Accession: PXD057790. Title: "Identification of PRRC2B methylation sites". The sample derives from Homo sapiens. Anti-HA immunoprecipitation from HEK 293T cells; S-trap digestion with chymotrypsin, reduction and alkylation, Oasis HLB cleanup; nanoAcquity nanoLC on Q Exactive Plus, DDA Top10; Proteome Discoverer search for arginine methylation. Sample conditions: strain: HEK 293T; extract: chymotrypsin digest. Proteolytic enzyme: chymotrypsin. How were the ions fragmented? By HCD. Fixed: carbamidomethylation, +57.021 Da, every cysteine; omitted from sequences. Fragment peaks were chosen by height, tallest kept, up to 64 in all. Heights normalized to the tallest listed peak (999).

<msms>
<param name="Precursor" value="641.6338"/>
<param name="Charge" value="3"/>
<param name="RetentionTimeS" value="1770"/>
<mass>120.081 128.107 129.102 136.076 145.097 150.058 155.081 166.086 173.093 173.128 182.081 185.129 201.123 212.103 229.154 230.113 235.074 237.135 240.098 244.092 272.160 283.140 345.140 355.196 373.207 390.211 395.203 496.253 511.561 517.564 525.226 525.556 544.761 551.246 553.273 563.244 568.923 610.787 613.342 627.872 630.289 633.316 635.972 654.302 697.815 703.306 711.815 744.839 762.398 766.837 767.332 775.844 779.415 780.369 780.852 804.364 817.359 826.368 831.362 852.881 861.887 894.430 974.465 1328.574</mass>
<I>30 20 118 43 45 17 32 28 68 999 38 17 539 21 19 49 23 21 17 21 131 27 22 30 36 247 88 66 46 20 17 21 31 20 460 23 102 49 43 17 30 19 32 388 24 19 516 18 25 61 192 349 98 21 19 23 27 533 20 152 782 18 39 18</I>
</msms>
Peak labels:
m/z 182.081: y1
m/z 395.203: y3
m/z 779.415: y6
m/z 390.211: y6²⁺
m/z 496.253: y8²⁺
m/z 553.273: y9²⁺
m/z 610.787: y10²⁺
m/z 654.302: y11²⁺
m/z 711.815: y12²⁺
m/z 775.844: y13²⁺
m/z 826.368: y14²⁺
m/z 551.246: y14³⁺
m/z 861.887: y15²⁺
m/z 201.123: b2
m/z 272.160: b3
m/z 373.207: b4
m/z 974.465: y8-NH3
m/z 544.761: y9-NH3²⁺
m/z 703.306: y12-NH3²⁺
m/z 766.837: y13-H2O²⁺
m/z 767.332: y13-NH3²⁺
m/z 817.359: y14-H2O²⁺
m/z 852.881: y15-H2O²⁺
m/z 355.196: b4-H2O
m/z 173.128: a2
m/z 145.097: internal AT-CO
m/z 155.081: internal AT-H2O
m/z 173.093: internal AT
m/z 185.129: internal LA
m/z 212.103: internal NP
m/z 230.113: internal TQ
m/z 244.092: internal QD
m/z 345.140: internal TQD
m/z 136.076: imm. Y
Possible identities:
- SLATQDSDNPDLRDRGY, high, 99%
PTMs: none
Formula: C78H123N25O32
Mass error: +1.5 ppm
Cleavages seen: 11 of 16
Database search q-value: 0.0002